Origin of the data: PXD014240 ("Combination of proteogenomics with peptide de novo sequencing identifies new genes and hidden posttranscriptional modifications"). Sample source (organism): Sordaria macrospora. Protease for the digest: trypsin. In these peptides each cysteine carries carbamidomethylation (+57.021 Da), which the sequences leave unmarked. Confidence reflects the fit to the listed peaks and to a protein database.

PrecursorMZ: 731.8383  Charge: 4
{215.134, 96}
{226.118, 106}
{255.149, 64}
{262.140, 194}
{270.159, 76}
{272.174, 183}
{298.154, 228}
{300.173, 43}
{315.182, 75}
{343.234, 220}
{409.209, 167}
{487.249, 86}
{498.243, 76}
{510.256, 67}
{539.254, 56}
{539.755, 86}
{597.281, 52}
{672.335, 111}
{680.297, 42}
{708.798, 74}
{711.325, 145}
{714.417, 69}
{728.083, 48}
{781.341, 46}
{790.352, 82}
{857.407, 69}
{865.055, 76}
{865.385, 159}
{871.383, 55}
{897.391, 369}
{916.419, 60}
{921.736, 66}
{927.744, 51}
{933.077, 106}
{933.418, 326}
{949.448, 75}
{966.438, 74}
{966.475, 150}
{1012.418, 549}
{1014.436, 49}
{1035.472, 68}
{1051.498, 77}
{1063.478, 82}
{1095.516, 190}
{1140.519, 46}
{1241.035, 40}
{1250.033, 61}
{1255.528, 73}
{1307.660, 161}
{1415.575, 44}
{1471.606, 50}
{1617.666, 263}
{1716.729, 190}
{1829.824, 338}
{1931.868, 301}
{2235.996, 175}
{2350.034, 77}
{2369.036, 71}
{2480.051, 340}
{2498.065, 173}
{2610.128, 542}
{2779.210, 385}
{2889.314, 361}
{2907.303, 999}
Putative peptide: KWLEDQGHTLVTTCDKDGENSTFDK
Estimated confidence: confident, 99%
Mods: only the fixed ones | Elemental formula: C124H190N34O46S | Cleavages seen: 16 of 24 | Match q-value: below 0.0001 | Source protein: Formate dehydrogenase (SMACR_02657, A0A8S9A2M9) | Location: 106-130 | Species: Sordaria macrospora | Observed mass: 2923.324 Da
Matched peaks: y2 (262.140) | b2-NH3 (298.154) | b2 (315.182) | y3 (409.209) | y4 (510.256) | b9-H2O++ (539.254) | b9-NH3++ (539.755) | y5 (597.281) | b5 (672.335) | y6 (711.325) | b7 (857.407) | y8 (897.391) | y9 (1012.418) | b9 (1095.516) | y10 (1140.519) | y11 (1255.528) | b11 (1307.660) | y12 (1415.575) | y14 (1617.666) | y15 (1716.729) | y16 (1829.824) | y20-NH3 (2235.996) | y21-H2O (2350.034) | y22-NH3 (2480.051) | y23 (2610.128) | y24-NH3 (2779.210)